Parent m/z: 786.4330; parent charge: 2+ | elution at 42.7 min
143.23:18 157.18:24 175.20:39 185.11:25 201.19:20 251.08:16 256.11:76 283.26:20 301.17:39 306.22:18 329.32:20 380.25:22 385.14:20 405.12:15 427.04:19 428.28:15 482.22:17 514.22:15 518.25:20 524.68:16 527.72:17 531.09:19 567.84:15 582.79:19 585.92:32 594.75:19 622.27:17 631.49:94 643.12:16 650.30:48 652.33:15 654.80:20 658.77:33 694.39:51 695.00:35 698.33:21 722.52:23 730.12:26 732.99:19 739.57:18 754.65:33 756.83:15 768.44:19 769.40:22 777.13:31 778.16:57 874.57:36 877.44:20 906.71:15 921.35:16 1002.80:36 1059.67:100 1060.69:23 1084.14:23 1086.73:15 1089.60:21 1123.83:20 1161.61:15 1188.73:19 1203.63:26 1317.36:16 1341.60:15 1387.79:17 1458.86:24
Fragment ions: 157.18 a2 or y1-H2O, 175.20 y1, 185.11 b2, 256.11 b3, 306.22 y2, 385.14 b4, 518.25 y4, 631.49 y5, 658.77 y11^2, 694.39 y12^2, 698.33 b7, 730.12 y13^2, 777.13 parent-H2O^2, 874.57 y7, 1002.80 y8, 1059.67 y9, 1060.69 y9 M+1, 1387.79 y12, 1458.86 y13
Suggested sequence: IAAEQGKNELLVMR, probability 99%
Molecular formula: C67H118N20O21S
Monoisotopic mass: 1570.8501 Da
Precursor mass error: +0.8 ppm
Intensity explained: 43%
Source protein: Histidine kinase (KEC54_00265, A0AAX3WKV4)
Location: 79-92
Precursor neutral mass: 1570.851 Da

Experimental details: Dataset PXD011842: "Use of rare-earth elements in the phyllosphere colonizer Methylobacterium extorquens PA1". Species: Methylorubrum extorquens PA1. Sample details: strain: PA1; material: bacterial cells; setting: in planta (Arabidopsis thaliana phyllosphere). Digestion protease: trypsin. Note that the data were acquired on Orbitrap Fusion with HCD fragmentation. Fragments were measured at unit resolution, so match them within 0.5 m/z.